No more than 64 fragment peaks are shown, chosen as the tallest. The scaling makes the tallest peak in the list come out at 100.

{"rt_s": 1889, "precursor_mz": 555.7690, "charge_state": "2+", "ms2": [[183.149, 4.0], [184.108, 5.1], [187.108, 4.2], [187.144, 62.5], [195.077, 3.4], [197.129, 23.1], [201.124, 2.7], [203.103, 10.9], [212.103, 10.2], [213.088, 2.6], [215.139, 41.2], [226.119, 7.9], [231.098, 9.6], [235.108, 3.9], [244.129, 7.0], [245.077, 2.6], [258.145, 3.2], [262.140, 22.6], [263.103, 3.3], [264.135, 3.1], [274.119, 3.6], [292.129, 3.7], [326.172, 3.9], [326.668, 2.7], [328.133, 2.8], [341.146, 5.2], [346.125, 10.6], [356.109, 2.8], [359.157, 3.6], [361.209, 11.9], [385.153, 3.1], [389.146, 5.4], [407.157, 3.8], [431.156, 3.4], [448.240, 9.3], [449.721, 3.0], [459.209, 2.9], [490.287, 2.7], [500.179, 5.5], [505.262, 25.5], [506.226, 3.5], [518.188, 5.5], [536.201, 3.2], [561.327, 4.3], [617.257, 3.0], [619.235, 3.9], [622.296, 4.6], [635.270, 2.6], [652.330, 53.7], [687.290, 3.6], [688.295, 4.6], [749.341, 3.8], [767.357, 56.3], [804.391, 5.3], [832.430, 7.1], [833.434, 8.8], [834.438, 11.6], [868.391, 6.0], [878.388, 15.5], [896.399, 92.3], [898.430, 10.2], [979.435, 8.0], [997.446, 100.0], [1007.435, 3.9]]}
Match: ITEDFGSVDK
Confidence: secure
Other contenders: -
Modified residues: none; Mass error: -0.6 ppm; Matched intensity: 79%; Backbone bonds with an ion: 8 of 9; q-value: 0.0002; From protein: Superoxide dismutase (sodB, Q8KD44); Location: 102-111; Species: Chlorobaculum tepidum; Stretches of unproven order: D9-K10
Assigned peaks: 187.108 int. SV, 187.144 a2, 197.129 b2-H2O, 203.103 int. TE-CO, 213.088 int. TE-H2O, 215.139 b2, 231.098 int. TE, 235.108 int. DF-CO, 244.129 y2-H2O, 245.077 int. ED, 262.140 y2, 263.103 int. DF, 274.119 int. FGS-H2O, 292.129 int. FGS, 326.172 b3-H2O, 326.668 y6^2, 346.125 int. TED, 359.157 int. GSVD, 361.209 y3, 407.157 int. DFGS, 448.240 y4, 459.209 b4, 505.262 y5, 652.330 y6, 749.341 y7-H2O, 767.357 y7, 878.388 y8-H2O, 896.399 y8, 979.435 y9-H2O, 997.446 y9

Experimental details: Organism of origin: Chlorobaculum tepidum TLS. Sample conditions: material: extracellular sulfur globules; time: 20 hours post incubation. Digestion protease: trypsin. How were the ions fragmented? By HCD.